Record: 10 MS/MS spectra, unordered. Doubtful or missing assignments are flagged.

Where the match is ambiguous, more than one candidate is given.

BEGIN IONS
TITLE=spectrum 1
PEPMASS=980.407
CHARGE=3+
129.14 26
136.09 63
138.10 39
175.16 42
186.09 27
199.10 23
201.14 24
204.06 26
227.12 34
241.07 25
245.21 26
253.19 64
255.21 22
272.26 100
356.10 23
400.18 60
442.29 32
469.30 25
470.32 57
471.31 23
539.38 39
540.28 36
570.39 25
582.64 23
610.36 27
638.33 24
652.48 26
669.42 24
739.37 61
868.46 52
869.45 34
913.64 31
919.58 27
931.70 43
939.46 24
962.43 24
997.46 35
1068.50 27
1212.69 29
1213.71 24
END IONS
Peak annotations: 175.16 (y1+); 272.26 (y2+); 470.32 (y4+); 253.19 (b2+); 400.18 (b3+); 610.36 (b5+); 739.37 (b6+); 868.46 (b7+); 939.46 (b8+); 1068.50 (b9+); 255.21 (y2-NH3+); 539.38 (y5-H3PO4+); 652.48 (y6-H3PO4+); 997.46 (y9-H3PO4+); 1212.69 (y11-H3PO4+); 469.30 (a4+); 471.31 (y4+ isotope); 869.45 (b7+ isotope); 1213.71 (y11-H3PO4+ isotope)
Sequence: DHFPIEEAEEEDTSSQEESIS[Phospho]PTPR
Confidence in the match: 95%
Modifications: phosphorylation on S21
Molecular formula: C119H180N31O54P

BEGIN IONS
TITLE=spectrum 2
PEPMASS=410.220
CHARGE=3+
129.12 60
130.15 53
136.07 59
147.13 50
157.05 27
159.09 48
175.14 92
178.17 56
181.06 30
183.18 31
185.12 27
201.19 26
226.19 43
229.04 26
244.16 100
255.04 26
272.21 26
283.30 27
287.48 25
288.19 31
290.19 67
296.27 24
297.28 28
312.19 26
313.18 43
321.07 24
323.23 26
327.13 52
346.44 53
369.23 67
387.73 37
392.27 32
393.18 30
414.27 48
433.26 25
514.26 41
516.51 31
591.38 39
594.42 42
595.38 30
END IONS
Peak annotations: 175.14 (y1+); 272.21 (y2+); 369.23 (y3+); 185.12 (y3++); 594.42 (y5+); 346.44 (y6++); 157.05 (b2+); 244.16 (b3+); 129.12 (a2+)
Sequence: VGSLT[Phospho]PPKPPR
Confidence in the match: 90%
Runners-up: VGS[Phospho]LTPPKPPR, 5%
The site of the modification is ambiguous.
Modifications: phosphorylation on T5
Molecular formula: C52H90N15O17P

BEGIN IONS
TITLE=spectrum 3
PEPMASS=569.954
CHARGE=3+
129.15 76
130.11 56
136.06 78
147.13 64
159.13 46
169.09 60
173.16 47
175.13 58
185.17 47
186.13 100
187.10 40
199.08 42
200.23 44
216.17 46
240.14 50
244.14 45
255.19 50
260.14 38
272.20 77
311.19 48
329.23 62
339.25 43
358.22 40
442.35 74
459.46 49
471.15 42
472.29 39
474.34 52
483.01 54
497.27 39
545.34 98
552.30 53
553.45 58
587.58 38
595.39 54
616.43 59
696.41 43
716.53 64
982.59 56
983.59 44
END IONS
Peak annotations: no assignments
Sequence: unassigned

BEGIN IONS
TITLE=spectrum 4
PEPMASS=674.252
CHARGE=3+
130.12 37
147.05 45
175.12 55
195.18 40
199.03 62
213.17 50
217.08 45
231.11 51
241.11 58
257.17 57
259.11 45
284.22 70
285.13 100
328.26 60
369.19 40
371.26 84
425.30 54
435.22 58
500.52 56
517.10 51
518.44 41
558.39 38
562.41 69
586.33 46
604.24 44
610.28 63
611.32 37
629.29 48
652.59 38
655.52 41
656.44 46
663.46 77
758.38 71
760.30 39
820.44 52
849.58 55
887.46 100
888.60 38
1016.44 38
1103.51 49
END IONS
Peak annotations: 147.05 (y1+); 284.22 (y2+); 371.26 (y3+); 629.29 (y5+); 758.38 (y6+); 887.46 (y7+); 1016.44 (y8+); 1103.51 (y9+); 285.13 (b2+); 257.17 (a2+); 820.44 (b14-H3PO4++ or b7-H3PO4+); 888.60 (y7+ isotope)
Sequence: HFYS[Phospho]SSESEEEEESHK
Confidence in the match: 65%
Runners-up: HFYSS[Phospho]SESEEEEESHK, 15%; HFYSSS[Phospho]ESEEEEESHK, 15%
The site of the modification is ambiguous.

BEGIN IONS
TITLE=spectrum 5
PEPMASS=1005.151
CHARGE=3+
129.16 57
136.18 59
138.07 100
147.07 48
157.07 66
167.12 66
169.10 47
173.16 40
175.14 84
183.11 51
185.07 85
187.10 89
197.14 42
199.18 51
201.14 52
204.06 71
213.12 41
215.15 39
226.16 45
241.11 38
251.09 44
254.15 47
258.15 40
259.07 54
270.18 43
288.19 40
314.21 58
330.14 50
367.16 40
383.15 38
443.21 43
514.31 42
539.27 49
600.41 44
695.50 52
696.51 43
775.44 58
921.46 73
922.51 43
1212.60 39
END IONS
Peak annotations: no assignments
Sequence: not identified

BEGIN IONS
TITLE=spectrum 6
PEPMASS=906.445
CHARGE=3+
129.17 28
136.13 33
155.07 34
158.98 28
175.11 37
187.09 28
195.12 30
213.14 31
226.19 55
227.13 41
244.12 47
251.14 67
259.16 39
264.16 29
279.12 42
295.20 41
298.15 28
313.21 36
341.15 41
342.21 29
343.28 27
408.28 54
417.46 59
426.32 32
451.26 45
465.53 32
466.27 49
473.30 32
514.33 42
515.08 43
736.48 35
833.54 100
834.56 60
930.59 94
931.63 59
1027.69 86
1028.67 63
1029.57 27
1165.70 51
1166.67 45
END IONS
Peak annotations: no assignments
Sequence: no confident match

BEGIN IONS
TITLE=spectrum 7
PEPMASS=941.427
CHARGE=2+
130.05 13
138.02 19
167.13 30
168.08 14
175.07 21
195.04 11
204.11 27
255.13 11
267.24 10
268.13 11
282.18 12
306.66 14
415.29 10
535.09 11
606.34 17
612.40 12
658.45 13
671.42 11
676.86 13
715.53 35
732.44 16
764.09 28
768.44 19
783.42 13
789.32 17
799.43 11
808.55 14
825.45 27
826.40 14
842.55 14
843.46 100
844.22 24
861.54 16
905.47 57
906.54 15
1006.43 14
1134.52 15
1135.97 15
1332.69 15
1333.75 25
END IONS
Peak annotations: 175.07 (y1+); 671.42 (y6+); 808.55 (y7+); 905.47 (y8+); 1006.43 (y9+); 1134.52 (y10+); 1332.69 (y12+); 715.53 (y13++); 606.34 (b11++); 255.13 (y2-NH3+); 268.13 (b3-H3PO4+); 906.54 (y8+ isotope)
Sequence: TS[Phospho]PSPPTQTPHQEAAPR
Confidence in the match: 50%
Runners-up: TSPS[Phospho]PPTQTPHQEAAPR, 40%; T[Phospho]SPSPPTQTPHQEAAPR, 10%
The site of the modification is ambiguous.

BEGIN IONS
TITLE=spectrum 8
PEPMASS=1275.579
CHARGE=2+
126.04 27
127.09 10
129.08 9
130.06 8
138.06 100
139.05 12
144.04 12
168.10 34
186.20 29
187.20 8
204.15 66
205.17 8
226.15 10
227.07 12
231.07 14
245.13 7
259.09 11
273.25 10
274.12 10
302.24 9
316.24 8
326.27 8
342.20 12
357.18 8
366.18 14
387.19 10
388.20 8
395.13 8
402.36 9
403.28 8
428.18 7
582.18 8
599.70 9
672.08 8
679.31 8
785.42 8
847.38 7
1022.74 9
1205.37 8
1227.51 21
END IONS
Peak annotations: no assignments
Sequence: unassigned

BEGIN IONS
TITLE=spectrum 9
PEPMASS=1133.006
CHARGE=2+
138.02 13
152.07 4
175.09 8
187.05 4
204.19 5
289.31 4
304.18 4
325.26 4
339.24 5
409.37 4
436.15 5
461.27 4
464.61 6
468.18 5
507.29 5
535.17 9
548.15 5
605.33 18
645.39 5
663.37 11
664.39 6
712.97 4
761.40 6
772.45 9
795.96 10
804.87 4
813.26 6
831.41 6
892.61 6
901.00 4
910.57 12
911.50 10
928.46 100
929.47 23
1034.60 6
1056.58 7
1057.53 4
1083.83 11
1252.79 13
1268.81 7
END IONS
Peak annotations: 175.09 (y1+); 461.27 (y5+); 548.15 (y6+); 605.33 (y7+); 831.41 (y9+); 928.46 (y10+); 1056.58 (y11+); 1252.79 (y13+); 804.87 (y17++); 187.05 (b2+); 910.57 (y10-H2O+); 795.96 (y17-H2O++); 1083.83 (p-H3PO4++); 929.47 (y10+ isotope); 1057.53 (y11+ isotope)
Sequence: SVSESS[Phospho]PGDSPVKPPEGSSGAAR
Confidence in the match: 45%
Runners-up: SVS[Phospho]ESSPGDSPVKPPEGSSGAAR, 20%; SVSESSPGDS[Phospho]PVKPPEGSSGAAR, 15%; SVSES[Phospho]SPGDSPVKPPEGSSGAAR, 15%
The site of the modification is ambiguous.

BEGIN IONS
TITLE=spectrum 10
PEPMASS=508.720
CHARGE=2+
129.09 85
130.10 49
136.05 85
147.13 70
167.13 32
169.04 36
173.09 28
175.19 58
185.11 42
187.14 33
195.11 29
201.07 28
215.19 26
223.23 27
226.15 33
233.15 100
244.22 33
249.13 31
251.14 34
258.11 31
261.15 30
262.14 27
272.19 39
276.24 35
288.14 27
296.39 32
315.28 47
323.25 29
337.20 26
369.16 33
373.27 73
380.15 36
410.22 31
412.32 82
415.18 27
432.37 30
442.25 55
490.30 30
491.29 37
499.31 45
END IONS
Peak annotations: 147.13 (y1+); 276.24 (y2+); 373.27 (y3+); 261.15 (b2+); 442.25 (y4-H3PO4+); 233.15 (a2+)
Sequence: FIDTS[Phospho]PEK
Confidence in the match: 80%
Runners-up: FIDT[Phospho]SPEK, 15%
The site of the modification is ambiguous.

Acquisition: The sample material stems from Mus musculus. The mass spectrometer used for acquisition was Orbitrap Fusion Lumos. Fragment m/z values are accurate only to about 0.5.